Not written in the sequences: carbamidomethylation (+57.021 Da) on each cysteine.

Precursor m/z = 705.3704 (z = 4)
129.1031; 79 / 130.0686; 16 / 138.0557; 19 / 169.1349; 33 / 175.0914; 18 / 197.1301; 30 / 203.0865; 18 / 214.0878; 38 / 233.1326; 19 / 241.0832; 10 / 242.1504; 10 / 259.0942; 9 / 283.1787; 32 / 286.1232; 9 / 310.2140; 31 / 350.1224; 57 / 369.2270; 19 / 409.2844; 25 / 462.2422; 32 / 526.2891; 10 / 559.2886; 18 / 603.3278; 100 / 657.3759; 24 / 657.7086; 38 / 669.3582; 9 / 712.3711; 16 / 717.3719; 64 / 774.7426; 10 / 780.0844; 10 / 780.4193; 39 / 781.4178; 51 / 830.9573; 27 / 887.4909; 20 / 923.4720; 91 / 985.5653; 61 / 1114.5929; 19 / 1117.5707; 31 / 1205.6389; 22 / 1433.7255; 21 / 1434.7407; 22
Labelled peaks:
169.13,int(PV-CO)
175.09,a2
197.13,int(PV)
203.09,b2
241.08,int(EE-H2O)
242.15,int(LQ)
259.09,int(EE)
283.18,int(PGK)
286.12,b3-CH4SO
310.21,int(PVI)
350.12,b3
369.23,y3
409.28,int(PVIV)
462.24,y8^2+
526.29,y9^2+
603.33,y11^2+
657.38,y18^3+
657.71,y18^3+ iso1
712.37,y6
717.37,y13^2+
781.42,y14^2+
830.96,y15^2+
887.49,y16^2+
923.47,y8
985.57,y18^2+
1114.59,y20^2+
1205.64,y11
1433.73,y13
1434.74,y13 iso1
Hits:
  MAM(ox)LQEEPVIVKPMPGKPNTQNPPR | 0.95
Chemical formula: C122H204N34O36S3 | Theoretical neutral mass: 2817.4340 Da | Precursor mass error: +6.6 ppm | Explained intensity: 76% | Protein: Transport and Golgi organization protein 1 homolog (MIA3, Q5JRA6) | Location: 1633-1657 | Neutral mass: 2817.452 Da | Order taken from the database: M1-A2, L4-Q5, P8-V9, P13-M14, P15-G16, P18-N19, T20-N22, P23-R25

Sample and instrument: Source organism: Homo sapiens. Recorded for this sample: material: cell line. The proteins had been digested by trypsin. These are HCD spectra.